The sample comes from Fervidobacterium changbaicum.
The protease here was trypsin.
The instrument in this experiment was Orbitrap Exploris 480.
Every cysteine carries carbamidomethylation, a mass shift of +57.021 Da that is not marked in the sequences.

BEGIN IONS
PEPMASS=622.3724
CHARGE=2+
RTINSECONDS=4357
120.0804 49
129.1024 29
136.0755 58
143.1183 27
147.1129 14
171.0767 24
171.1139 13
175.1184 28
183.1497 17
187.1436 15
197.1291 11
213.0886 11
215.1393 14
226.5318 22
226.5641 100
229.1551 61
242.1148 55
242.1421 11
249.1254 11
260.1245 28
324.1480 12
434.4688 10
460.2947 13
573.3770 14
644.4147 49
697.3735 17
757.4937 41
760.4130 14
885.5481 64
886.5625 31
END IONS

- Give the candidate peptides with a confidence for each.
  STAVQIALLTAR
Match confidence: 0.99

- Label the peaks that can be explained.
  171.08: b2-H2O | 175.12: y1 | 242.11: b3-H2O | 260.12: b3 | 460.29: y4 | 573.38: y5 | 644.41: y6 | 757.49: y7 | 885.55: y8

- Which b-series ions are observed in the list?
  b3.

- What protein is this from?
  Small ribosomal subunit protein uS15 (rpsO, A0ABX5QSQ4), residues 19 to 30.